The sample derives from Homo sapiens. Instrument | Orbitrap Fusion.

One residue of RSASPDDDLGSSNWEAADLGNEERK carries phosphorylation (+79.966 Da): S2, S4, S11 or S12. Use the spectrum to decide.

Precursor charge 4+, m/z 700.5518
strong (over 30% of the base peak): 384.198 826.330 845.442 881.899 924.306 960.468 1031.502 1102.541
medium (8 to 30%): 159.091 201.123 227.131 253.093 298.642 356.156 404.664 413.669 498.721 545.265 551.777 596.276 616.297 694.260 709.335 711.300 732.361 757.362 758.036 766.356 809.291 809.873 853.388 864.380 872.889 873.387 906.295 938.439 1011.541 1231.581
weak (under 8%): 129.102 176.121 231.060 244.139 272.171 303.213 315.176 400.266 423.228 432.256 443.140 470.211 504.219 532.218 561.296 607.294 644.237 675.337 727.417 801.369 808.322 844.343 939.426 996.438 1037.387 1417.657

Placement on S4 fits b2 at 244.139 and b3 at 315.176; placement on S2 does not. Placement on S4 fits y15^2 at 853.388, y16^2 at 881.899 and b8 at 924.306; placement on S11 does not. The signal assigned to y15^2 at 853.388, y16^2 at 881.899 and b8 at 924.306 is compatible with S4 and not with S12. Position of the modification: S4. Written out: RSAS(+79.97)PDDDLGSSNWEAADLGNEERK.

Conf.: high
What each peak is:
129.102	y1-18
159.091	imm(W)
231.060	DD internal
244.139	b2
298.642	b6-98^2
303.213	y2
315.176	b3
356.156	b7-98^2
384.198	b4-98
413.669	b8-98^2
423.228	y7^2
432.256	y3
443.140	PDDD internal
470.211	b9-98^2
498.721	b10-98^2
551.777	y10^2
561.296	y4
596.276	b6-98
607.294	y11-18^2
616.297	y11^2
675.337	y5
694.260	b6
709.335	y12^2
711.300	b7-98
732.361	y6
766.356	y13^2
801.369	y14-17^2
809.873	y14^2
826.330	b8-98
845.442	y7
853.388	y15^2
872.889	y16-18^2
873.387	y16-17^2
881.899	y16^2
906.295	b8-18
924.306	b8
938.439	y17^2
960.468	y8
996.438	b10-98
1031.502	y9
1037.387	b9
1102.541	y10
1231.581	y11
1417.657	y12